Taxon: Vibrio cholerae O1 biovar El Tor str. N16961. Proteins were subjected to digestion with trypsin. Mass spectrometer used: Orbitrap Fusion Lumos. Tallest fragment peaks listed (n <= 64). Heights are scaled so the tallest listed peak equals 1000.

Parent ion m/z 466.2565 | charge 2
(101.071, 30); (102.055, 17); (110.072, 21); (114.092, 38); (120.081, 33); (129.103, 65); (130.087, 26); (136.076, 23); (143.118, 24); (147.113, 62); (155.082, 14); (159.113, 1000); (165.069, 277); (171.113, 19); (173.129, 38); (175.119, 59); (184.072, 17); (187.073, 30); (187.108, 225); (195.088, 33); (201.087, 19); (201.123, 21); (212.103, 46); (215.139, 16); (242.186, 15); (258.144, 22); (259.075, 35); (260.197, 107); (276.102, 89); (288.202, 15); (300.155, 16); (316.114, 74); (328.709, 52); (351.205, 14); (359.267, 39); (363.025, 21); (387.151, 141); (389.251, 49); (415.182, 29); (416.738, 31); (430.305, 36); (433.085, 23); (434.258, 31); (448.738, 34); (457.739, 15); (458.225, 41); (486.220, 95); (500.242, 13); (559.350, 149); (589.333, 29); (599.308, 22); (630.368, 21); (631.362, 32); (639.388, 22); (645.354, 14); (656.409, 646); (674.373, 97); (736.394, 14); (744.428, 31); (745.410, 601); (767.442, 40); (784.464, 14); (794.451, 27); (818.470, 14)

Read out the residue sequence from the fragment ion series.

The precursor is at m/z 466.2565, its charge is 2+, and its neutral mass is 930.498 Da.

y ladder, read from the C-terminal end, beginning with water plus a proton (19.018):
y1 147.113: +128.095 = K
y2 260.197: +113.084 = L/I
y3 359.267: +99.070 = V
y4 430.305: +71.038 = A
y5 559.350: +129.045 = E
y6 674.373: +115.023 = D
y7 745.410: +71.037 = A
Step from the last y ion to MH+: 186.10 = a gap consistent with W, or S + V

b series from the N-terminal end, starting value H+ (1.007):
b2 187.108: +186.101 = a gap consistent with S + V
b3 258.144: +71.036 = A

Result: [gap 186.101]ADEAVLK, incomplete where a mass is shown. L is written for L/I.

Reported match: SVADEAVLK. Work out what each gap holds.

186.101 = SV (calculated 186.100)
Peptide mass: 930.502 Da (calculated).

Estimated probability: 99%
Identified fragments: imm E = 102.055 | y1-H2O = 129.103 | y1-NH3 = 130.087 | internal VA-CO = 143.118 | y1 = 147.113 | a2 = 159.113 | internal VA = 171.113 | internal AD = 187.073 | b2 = 187.108 | internal EA = 201.087 | y2-H2O = 242.186 | b3 = 258.144 | y2 = 260.197 | internal EAV = 300.155 | internal ADE = 316.114 | y3 = 359.267 | internal ADEA = 387.151 | internal VADE = 415.182 | y4 = 430.305 | y5 = 559.350 | y6 = 674.373 | y7 = 745.410